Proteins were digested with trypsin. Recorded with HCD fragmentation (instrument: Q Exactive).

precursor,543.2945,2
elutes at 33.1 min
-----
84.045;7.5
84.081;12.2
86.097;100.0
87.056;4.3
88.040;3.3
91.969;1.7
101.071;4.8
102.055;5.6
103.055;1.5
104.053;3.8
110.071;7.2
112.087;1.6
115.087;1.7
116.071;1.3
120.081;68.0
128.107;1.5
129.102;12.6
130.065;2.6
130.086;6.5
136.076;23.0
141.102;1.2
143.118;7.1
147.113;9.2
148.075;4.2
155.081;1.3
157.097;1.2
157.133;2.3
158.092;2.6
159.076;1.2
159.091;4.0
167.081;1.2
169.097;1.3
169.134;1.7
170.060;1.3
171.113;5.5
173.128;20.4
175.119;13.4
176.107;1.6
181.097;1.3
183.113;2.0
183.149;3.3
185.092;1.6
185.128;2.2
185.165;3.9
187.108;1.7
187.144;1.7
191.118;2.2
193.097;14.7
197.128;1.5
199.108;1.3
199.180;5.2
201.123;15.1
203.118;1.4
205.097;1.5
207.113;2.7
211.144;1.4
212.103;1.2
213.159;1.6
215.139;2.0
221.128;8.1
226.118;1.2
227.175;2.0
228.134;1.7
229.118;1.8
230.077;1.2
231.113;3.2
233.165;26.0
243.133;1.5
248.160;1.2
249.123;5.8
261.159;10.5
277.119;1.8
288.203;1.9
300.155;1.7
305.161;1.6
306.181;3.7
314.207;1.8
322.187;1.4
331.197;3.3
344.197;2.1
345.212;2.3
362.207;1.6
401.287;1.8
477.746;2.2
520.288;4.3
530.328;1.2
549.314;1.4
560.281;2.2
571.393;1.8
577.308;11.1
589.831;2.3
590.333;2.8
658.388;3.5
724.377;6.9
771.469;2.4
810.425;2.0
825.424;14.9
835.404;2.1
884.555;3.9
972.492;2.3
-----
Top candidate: IFTFGPTFR, probability 99%
Modified residues: none
Chemical formula: C54H76N12O12
Mass error: +3.6 ppm
Bond coverage: 7 of 8
Neutral mass: 1084.574 Da
Stretches of unproven order: P6-T7
Fragment annotation: 86.10 imm(L/I); 120.08 imm(F); 233.17 a2; 825.42 y7; 175.12 y1; 577.31 y5; 261.16 b2; 221.13 int FT-28; 724.38 y6; 249.12 int FT; 171.11 int PT-28; 520.29 y4; 231.11 int FT-18; 158.09 y1-17; 972.49 y8; 477.75 y8-18^2; 560.28 y5-17; 344.20 b3-18; 112.09 imm(R-17); 362.21 b3; 305.16 y2-17; 205.10 int FG; 322.19 y2; 155.08 int GP; 199.11 int PT; 181.10 int PT-18